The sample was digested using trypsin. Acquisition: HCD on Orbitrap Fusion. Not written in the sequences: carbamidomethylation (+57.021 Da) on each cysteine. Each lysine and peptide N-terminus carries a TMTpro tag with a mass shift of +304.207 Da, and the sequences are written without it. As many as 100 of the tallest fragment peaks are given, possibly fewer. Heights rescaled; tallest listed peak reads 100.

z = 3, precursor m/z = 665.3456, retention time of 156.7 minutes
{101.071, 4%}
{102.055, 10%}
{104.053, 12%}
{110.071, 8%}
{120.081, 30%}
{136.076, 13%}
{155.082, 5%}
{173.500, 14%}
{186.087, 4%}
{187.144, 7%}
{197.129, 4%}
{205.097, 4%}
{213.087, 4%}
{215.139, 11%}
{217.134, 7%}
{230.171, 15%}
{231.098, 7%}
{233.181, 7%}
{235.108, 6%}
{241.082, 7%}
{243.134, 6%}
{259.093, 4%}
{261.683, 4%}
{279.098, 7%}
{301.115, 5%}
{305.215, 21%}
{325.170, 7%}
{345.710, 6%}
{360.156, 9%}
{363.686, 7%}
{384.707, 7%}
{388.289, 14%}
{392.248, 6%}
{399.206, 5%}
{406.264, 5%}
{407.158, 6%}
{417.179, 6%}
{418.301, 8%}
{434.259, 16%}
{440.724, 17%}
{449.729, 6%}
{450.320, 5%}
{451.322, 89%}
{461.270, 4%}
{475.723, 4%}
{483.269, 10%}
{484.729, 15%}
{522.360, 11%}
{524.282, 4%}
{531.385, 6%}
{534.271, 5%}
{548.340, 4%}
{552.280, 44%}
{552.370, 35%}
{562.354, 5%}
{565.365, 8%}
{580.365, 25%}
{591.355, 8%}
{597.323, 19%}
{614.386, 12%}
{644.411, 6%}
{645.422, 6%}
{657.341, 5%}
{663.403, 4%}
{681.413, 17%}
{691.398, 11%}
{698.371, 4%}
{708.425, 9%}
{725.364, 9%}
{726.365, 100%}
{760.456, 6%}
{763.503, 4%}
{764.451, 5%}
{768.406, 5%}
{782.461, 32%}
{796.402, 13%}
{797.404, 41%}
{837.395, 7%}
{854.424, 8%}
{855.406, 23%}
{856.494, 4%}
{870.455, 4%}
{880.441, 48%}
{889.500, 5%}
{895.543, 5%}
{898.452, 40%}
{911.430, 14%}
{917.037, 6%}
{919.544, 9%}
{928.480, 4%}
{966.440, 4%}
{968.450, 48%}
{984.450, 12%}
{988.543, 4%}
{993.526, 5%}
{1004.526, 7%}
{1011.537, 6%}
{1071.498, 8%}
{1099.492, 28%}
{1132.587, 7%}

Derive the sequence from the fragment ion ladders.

The precursor ion at m/z 665.3456 carries charge 3+, so its neutral mass is 1993.015 Da.

The y series is read from the C-terminus and starts from water plus a proton (19.018):
y1 451.322: +432.304 = K(+304.21)
y2 552.370: +101.048 = T
y3 681.413: +129.043 = E
y4 782.461: +101.048 = T
y5 895.543: +113.082 = L/I
Delta mass, final y ion to intact peptide (MH+): 1098.48 = a gap (residues unknown)

Reading the b ions from the N-terminus, with a proton (1.007) as the start:
b1 392.248: +391.241 = S with the terminal +304.21
b2 552.280: +160.032 = C(+57.02)
b4 796.402: +244.122 = a mass that would fit F + P, or L/I + M
b5 911.430: +115.028 = D
b6 968.450: +57.020 = G
b7 1099.492: +131.042 = M

Partial sequence: SC[gap 244.122]DGMLTETK. Any L could be I.

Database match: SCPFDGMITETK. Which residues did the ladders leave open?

PF accounts for the 244.122 gap (calc. 244.121).
Peptide mass: 1993.015 Da (calculated).

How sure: secure, 99%
Assigned peaks:
451.322,y1
968.450,b6
552.280,b2
552.370,y2
782.461,y4
120.081,F immonium
1099.492,b7
305.215,intact tag
681.413,y3
911.430,b5
796.402,b4
104.053,M immonium
102.055,E immonium
360.156,internal PFD
1071.498,a7
392.248,b1
417.179,internal PFDG
895.543,y5
768.406,a4
534.271,b2-H2O
764.451,y4-H2O
524.282,a2
663.403,y3-H2O